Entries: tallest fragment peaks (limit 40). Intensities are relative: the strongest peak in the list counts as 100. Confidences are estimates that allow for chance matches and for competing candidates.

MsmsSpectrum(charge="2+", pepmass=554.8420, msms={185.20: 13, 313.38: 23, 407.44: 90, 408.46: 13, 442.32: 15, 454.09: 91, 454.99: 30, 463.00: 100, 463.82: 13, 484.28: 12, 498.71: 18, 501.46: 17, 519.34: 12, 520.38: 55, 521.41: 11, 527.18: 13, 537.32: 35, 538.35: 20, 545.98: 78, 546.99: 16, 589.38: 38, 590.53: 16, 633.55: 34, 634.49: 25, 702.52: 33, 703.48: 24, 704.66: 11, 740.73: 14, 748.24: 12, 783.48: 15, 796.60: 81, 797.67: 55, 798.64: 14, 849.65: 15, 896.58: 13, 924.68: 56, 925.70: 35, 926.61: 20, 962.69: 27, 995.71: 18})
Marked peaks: y3 at 407.44 | y4 at 520.38 | y5 at 633.55 | y6 at 796.60 | y7 at 924.68 | y7++ at 463.00 | y8 at 995.71 | b2 at 185.20 | b3 at 313.38 | b5 at 589.38 | b6 at 702.52 | b7 at 849.65 | b8 at 962.69 | p-H2O++ at 545.98 | y3 isotope at 408.46 | y4 isotope at 521.41 | b5 isotope at 590.53 | y7 isotope at 925.70
Shortlist:
#1 LAQYLIFLK: 99%
Modifications: none; Mass error: +0.2 ppm; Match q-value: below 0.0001; Neutral mass: 1107.669 Da; Order not shown by the fragments: none

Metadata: Species listed for the study: Bathymodiolus thermophilus and Bathymodiolus azoricus. Conditions of this sample: material: gill tissue. The digest was prepared with trypsin. Low-resolution MS/MS; allow 0.5 m/z on fragment masses.